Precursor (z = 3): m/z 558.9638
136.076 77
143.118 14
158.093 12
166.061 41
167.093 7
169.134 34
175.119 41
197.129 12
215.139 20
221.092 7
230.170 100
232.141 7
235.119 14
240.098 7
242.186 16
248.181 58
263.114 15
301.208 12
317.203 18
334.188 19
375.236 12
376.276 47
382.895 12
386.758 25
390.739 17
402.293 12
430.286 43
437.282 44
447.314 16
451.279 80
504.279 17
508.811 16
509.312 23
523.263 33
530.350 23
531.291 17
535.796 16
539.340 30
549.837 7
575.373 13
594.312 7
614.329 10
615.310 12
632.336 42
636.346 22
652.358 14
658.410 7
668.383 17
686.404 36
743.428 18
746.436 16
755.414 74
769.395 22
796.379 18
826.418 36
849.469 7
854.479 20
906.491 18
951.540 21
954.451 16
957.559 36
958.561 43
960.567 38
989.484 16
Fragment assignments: imm. Y (136.076) | y1-NH3 (158.093) | y1 (175.119) | cleaved tag (230.170) | b1 (317.203) | y3 (375.236) | a2 (402.293) | b2 (430.286) | y4 (504.279) | a3 (530.350) | y5-H2O (614.329) | y5-NH3 (615.310) | y5 (632.336) | a4 (658.410) | b4 (686.404) | y6 (769.395) | y7 (826.418) | b5 (849.469) | b6 (906.491) | y8 (989.484)
Best match: (tmt)-SIQQYGHQEVTR, 99%
PTMs: a TMT 6/10/11-plex tag on the N-terminus
Elemental formula: C69[13C]4H116N21[15N]O23
Theoretical neutral mass: 1673.8688 Da
Share of listed intensity explained: 35%
Backbone bonds with an ion: 9 of 11
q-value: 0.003
Source protein: Fibronectin (FN1, P02751)
Taxon: Homo sapiens
Residues whose order the peaks leave open: V10-T11

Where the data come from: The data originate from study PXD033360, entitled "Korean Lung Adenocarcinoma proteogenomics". Organism: Homo sapiens. Conditions of this sample: material: lung tissue; clinical group: never-smoker lung adenocarcinoma without EGFR or ALK alteration; extract: tryptic peptides, high-pH reversed-phase fraction, global proteome; fraction: 12. Proteolytic enzyme: trypsin. Recorded with HCD fragmentation (instrument: Q Exactive).